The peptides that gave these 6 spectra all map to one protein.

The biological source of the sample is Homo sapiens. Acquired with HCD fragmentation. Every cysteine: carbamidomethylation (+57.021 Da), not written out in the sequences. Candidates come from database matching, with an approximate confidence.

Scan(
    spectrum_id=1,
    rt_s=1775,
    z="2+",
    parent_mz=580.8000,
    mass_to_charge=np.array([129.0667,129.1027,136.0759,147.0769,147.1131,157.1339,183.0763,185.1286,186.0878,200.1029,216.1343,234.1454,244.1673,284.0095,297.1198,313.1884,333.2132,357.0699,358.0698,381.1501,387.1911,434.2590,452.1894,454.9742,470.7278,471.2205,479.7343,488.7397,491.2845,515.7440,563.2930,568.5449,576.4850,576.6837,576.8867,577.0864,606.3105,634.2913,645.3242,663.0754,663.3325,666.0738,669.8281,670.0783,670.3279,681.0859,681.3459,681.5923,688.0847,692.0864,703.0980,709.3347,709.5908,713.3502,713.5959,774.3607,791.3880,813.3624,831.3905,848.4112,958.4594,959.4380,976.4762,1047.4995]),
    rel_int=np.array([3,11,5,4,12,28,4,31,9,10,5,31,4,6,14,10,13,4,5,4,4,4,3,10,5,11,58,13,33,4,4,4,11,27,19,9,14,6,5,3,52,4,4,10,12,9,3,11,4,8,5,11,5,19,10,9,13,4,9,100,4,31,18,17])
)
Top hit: LAQGQGDGTVSK
Certainty: confident, 99%
Marked peaks: 129.1027 y1-H2O | 147.1131 y1 | 157.1339 a2 | 185.1286 b2 | 186.0878 internal QG | 200.1029 internal AQ | 216.1343 y2-H2O | 234.1454 y2 | 313.1884 b3 | 333.2132 y3 | 387.1911 y8-H2O++ | 434.2590 y4 | 479.7343 y10-H2O++ | 488.7397 y10++ | 491.2845 y5 | 515.7440 y11-NH3++ | 606.3105 y6 | 645.3242 y7-H2O | 663.3325 y7 | 709.3347 b8-H2O | 774.3607 y8-NH3 | 791.3880 y8 | 831.3905 y9-NH3 | 848.4112 y9 | 958.4594 y10-H2O | 959.4380 y10-NH3 | 976.4762 y10 | 1047.4995 y11

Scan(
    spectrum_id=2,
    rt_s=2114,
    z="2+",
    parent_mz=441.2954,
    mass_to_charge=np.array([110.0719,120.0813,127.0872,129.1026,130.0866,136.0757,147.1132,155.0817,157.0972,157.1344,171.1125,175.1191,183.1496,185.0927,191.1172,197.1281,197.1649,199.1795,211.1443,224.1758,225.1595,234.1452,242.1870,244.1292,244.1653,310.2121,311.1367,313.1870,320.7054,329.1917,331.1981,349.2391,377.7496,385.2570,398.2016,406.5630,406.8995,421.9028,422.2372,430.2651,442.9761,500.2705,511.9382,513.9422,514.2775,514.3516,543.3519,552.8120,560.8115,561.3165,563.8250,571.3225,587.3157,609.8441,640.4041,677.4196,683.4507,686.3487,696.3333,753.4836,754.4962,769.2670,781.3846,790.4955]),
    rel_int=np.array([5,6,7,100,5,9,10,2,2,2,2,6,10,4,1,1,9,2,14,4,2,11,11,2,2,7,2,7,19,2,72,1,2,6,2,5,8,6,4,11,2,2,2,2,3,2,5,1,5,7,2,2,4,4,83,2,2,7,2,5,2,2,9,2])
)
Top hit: KIPLVPSK
Certainty: confident, 99%
Marked peaks: 129.1026 y1-H2O | 130.0866 y1-NH3 | 147.1132 y1 | 157.0972 internal PS-CO | 183.1496 internal IP-CO | 185.0927 internal PS | 197.1281 internal VP | 211.1443 internal IP | 224.1758 b2-H2O | 225.1595 b2-NH3 | 234.1452 y2 | 242.1870 b2 | 310.2121 internal PLV | 313.1870 y3-H2O | 320.7054 y6++ | 331.1981 y3 | 430.2651 y4 | 543.3519 y5 | 640.4041 y6 | 753.4836 y7

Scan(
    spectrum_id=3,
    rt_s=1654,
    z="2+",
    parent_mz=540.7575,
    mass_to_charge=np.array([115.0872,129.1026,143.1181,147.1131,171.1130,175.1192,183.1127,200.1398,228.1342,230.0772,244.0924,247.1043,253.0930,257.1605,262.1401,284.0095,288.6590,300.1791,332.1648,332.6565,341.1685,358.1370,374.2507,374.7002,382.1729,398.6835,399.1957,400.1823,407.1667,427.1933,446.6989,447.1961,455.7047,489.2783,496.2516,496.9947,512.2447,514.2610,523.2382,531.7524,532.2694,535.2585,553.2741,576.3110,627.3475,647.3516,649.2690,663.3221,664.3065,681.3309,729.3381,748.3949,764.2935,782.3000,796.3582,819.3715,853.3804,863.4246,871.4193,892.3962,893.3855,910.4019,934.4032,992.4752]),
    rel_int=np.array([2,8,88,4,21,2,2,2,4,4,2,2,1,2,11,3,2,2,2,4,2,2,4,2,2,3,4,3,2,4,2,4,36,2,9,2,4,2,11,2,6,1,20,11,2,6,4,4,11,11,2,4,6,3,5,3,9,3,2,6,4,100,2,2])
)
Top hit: GIGGDQGPHDK
Certainty: confident, 99%
Marked peaks: 129.1026 y1-H2O | 143.1181 a2 | 147.1131 y1 | 171.1130 b2 | 200.1398 a3 | 228.1342 b3 | 230.0772 internal GGD | 244.0924 internal DQ | 253.0930 internal HD | 262.1401 y2 | 332.1648 y6-H2O++ | 332.6565 y6-NH3++ | 341.1685 y6++ | 358.1370 internal GGDQ | 382.1729 b5-H2O | 398.6835 y7++ | 399.1957 y3 | 400.1823 b5 | 407.1667 internal GPHD | 427.1933 y8++ | 446.6989 y9-H2O++ | 447.1961 y9-NH3++ | 455.7047 y9++ | 496.2516 y4 | 512.2447 y10++ | 531.7524 precursor-H2O++ | 535.2585 y5-H2O | 553.2741 y5 | 663.3221 y6-H2O | 664.3065 b8-H2O | 681.3309 y6 | 796.3582 y7 | 819.3715 b9 | 853.3804 y8 | 892.3962 y9-H2O | 910.4019 y9 | 934.4032 b10

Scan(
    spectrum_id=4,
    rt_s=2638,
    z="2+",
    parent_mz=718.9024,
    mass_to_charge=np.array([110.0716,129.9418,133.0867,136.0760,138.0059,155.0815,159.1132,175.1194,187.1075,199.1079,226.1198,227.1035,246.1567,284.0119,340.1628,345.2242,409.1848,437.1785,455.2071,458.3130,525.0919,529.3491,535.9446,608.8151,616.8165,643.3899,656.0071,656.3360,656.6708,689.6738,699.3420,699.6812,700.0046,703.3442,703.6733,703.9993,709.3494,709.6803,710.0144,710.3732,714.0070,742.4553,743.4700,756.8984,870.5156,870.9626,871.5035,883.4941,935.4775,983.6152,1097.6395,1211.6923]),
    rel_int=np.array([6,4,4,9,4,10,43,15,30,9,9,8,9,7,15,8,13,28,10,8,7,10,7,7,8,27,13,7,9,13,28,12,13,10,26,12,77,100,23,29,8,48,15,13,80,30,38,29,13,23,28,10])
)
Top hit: PGANNLQVNALVAR
Certainty: confident, 99%
Marked peaks: 155.0815 b2 | 175.1194 y1 | 226.1198 b3 | 246.1567 y2 | 340.1628 b4 | 345.2242 y3 | 437.1785 b5-NH3 | 458.3130 y4 | 529.3491 y5 | 643.3899 y6 | 742.4553 y7 | 870.5156 y8 | 983.6152 y9 | 1097.6395 y10 | 1211.6923 y11

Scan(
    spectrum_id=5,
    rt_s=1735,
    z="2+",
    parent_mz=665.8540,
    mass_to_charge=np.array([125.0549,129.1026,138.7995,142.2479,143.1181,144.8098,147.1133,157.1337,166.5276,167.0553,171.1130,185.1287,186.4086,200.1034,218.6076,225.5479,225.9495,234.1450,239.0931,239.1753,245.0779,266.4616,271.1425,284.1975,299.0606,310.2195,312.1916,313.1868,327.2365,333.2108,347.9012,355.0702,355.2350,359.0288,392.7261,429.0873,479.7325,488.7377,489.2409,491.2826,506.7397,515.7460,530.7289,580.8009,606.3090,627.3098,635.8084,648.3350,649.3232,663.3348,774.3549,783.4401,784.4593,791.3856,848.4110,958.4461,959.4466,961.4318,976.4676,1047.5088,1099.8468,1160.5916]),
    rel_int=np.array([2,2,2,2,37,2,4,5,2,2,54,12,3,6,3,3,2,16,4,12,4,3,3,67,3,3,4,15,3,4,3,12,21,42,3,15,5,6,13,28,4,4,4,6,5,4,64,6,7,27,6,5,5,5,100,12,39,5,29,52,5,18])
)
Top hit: AVLAQGQGDGTVSK
Certainty: confident, 99%
Marked peaks: 129.1026 y1-H2O | 143.1181 a2 | 147.1133 y1 | 157.1337 internal LA-CO | 171.1130 b2 | 185.1287 internal LA | 200.1034 internal AQ | 234.1450 y2 | 284.1975 b3 | 313.1868 internal LAQ | 327.2365 a4 | 333.2108 y3 | 355.2350 b4 | 479.7325 y10-H2O++ | 488.7377 y10++ | 491.2826 y5 | 515.7460 y11-NH3++ | 580.8009 y12++ | 606.3090 y6 | 663.3348 y7 | 774.3549 y8-NH3 | 791.3856 y8 | 848.4110 y9 | 959.4466 y10-NH3 | 976.4676 y10 | 1047.5088 y11 | 1160.5916 y12

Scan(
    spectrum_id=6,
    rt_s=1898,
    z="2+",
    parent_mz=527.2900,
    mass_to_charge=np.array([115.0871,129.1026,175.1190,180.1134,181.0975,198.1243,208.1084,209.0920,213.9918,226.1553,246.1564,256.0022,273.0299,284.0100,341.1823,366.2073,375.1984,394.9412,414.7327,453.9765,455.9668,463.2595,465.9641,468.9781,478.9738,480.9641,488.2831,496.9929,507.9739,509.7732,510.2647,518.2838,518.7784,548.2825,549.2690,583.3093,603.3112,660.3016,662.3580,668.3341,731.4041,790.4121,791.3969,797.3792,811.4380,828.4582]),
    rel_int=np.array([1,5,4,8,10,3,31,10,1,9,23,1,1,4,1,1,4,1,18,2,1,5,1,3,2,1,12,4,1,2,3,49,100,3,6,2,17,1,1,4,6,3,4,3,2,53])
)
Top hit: QPPKDLEAR
Certainty: confident, 99%
Marked peaks: 175.1190 y1 | 198.1243 a2 | 208.1084 b2-H2O | 209.0920 b2-NH3 | 226.1553 internal PK | 246.1564 y2 | 341.1823 internal PKD | 366.2073 y6++ | 375.1984 y3 | 414.7327 y7++ | 463.2595 y8++ | 488.2831 y4 | 518.2838 precursor-H2O++ | 518.7784 precursor-NH3++ | 548.2825 b5-H2O | 549.2690 b5-NH3 | 583.3093 internal PKDLE | 603.3112 y5 | 662.3580 b6-NH3 | 731.4041 y6 | 790.4121 b7-H2O | 791.3969 b7-NH3 | 811.4380 y7-NH3 | 828.4582 y7

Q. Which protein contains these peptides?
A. DNA-binding protein RFX5 (RFX5, P48382).

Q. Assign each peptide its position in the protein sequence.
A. QPPKDLEAR (286-294), PGANNLQVNALVAR (315-328), GIGGDQGPHDK (418-428), AVLAQGQGDGTVSK (528-541), LAQGQGDGTVSK (530-541), KIPLVPSK (557-564).

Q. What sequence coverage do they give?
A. That is 56 of 616 residues, so 9%.